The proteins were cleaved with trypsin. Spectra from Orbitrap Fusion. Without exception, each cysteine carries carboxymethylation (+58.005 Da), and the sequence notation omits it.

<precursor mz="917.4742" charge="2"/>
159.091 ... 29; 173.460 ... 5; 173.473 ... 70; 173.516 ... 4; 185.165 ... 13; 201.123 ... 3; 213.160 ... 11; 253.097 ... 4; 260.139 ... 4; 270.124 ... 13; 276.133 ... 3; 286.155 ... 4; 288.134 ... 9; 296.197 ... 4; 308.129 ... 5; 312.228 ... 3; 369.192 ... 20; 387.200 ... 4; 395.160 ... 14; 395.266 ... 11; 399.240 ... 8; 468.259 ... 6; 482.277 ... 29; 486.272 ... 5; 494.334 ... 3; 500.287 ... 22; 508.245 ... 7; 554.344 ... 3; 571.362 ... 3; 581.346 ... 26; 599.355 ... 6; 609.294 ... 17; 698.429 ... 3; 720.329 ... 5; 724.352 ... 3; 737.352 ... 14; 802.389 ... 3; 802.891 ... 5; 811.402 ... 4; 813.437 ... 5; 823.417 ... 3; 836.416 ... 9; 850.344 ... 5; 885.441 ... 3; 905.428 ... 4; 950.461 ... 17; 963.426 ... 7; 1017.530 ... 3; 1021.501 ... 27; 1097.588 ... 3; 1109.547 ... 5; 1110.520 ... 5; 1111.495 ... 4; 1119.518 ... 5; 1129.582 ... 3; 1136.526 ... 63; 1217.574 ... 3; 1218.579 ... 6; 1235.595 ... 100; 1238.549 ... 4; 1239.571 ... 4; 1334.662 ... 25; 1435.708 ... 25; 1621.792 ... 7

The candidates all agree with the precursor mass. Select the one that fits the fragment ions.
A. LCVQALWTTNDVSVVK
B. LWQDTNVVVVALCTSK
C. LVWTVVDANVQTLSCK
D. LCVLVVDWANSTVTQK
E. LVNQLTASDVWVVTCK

The answer is C.

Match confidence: near certain
Ions assigned:
* 159.091 = immonium W
* 185.165 = a2+
* 201.123 = int TV
* 213.160 = b2+
* 260.139 = int WT-CO
* 270.124 = int WT-H2O
* 286.155 = int VW
* 288.134 = int WT
* 308.129 = y2+
* 369.192 = int VWT-H2O
* 387.200 = int VWT
* 395.160 = y3+
* 399.240 = b3+
* 482.277 = b4-H2O+
* 486.272 = int VWTV
* 500.287 = b4+
* 508.245 = y4+
* 571.362 = a5+
* 581.346 = b5-H2O+
* 599.355 = b5+
* 609.294 = y5+
* 698.429 = b6+
* 720.329 = y6-NH3+
* 737.352 = y6+
* 802.389 = y14-H2O++
* 802.891 = y14-NH3++
* 811.402 = y14++
* 836.416 = y7+
* 950.461 = y8+
* 1021.501 = y9+
* 1097.588 = b10+
* 1136.526 = y10+
* 1217.574 = y11-H2O+
* 1218.579 = y11-NH3+
* 1235.595 = y11+
* 1334.662 = y12+
* 1435.708 = y13+
* 1621.792 = y14+